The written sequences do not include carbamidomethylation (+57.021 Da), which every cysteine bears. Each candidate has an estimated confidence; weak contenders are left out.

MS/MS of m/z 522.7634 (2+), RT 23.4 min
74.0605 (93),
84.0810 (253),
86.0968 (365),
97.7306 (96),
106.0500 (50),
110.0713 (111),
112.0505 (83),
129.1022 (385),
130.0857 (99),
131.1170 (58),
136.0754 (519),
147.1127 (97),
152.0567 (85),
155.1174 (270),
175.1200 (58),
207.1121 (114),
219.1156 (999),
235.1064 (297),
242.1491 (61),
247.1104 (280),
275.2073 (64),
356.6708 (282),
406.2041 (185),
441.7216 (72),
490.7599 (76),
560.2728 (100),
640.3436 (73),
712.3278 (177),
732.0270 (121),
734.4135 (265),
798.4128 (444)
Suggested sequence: M[Oxidation]VSAAFM[Oxidation]KK (0.98)
Mods: oxidation on M1 and oxidation on M7; Theoretical neutral mass: 1043.5144 Da; Mass error: -2.0 ppm; Cleavages seen: 4 of 8; Precursor neutral mass: 1043.512 Da
Interpreted peaks:
74.0605 (93) "?",
84.0810 (253) "K-NH3 immonium",
86.0968 (365) "?",
97.7306 (96) "?",
106.0500 (50) "?",
110.0713 (111) "?",
112.0505 (83) "?",
129.1022 (385) "y(1)-H2O",
130.0857 (99) "y(1)-NH3",
131.1170 (58) "?",
136.0754 (519) "?",
147.1127 (97) "y(1)",
152.0567 (85) "?",
155.1174 (270) "?",
175.1200 (58) "?",
207.1121 (114) "?",
219.1156 (999) "a(2)",
235.1064 (297) "?",
242.1491 (61) "?",
247.1104 (280) "b(2)",
275.2073 (64) "y(2)",
356.6708 (282) "?",
406.2041 (185) "?",
441.7216 (72) "?",
490.7599 (76) "?",
560.2728 (100) "?",
640.3436 (73) "y(5)",
712.3278 (177) "?",
732.0270 (121) "?",
734.4135 (265) "y(7)-CH4SO",
798.4128 (444) "y(7)"

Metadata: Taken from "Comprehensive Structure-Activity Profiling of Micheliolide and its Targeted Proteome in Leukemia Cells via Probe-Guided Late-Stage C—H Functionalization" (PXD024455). Origin (species): Homo sapiens. Recorded for this sample: strain: M9-ENL1; material: cell lysate; extract: neutravidin pull-down with biotinylated micheliolide probe. Proteins were proteolysed with trypsin. Instrument: Q Exactive Plus, HCD.